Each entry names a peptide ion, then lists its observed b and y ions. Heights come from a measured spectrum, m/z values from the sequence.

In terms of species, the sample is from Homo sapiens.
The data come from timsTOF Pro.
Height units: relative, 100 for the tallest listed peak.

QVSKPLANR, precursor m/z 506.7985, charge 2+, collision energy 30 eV
443.261	46	b4
473.283	100	y4
570.336	98	y5
698.431	57	y6
785.463	98	y7
884.531	44	y8

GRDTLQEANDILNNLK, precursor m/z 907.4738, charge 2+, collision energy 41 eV
374.240	32	y3
430.204	23	b4
488.283	66	y4
543.289	63	b5
601.367	62	y5
671.347	53	b6
714.451	85	y6
800.390	100	b7
871.427	83	b8
943.521	51	y8
985.470	70	b9
1100.497	43	b10
1213.581	38	b11
1326.665	29	b12
1440.708	20	b13

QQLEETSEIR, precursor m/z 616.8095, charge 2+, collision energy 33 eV
288.203	61	y2
417.246	86	y3
504.278	74	y4
605.325	62	y5
729.341	47	b6
734.368	39	y6
863.411	100	y7
976.495	54	y8

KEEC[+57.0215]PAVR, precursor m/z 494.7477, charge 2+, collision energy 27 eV
387.187	51	b3
442.277	48	y4
547.218	23	b4
602.308	74	y5
715.308	23	b6
731.350	100	y6
814.376	77	b7
860.393	51	y7

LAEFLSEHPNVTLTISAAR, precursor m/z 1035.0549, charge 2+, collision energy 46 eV
404.225	62	y4
461.239	52	b4
661.356	63	b6
832.489	76	y8
927.457	100	b8
1045.600	20	y10
1142.653	52	y11
1552.801	99	b14

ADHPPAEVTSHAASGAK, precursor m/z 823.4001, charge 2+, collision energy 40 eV
324.130	62	b3
433.241	45	y5
504.278	38	y6
718.315	47	b7
728.369	100	y8
829.416	68	y9
928.485	14	y10
1128.564	69	y12
1225.617	46	y13
1322.670	43	y14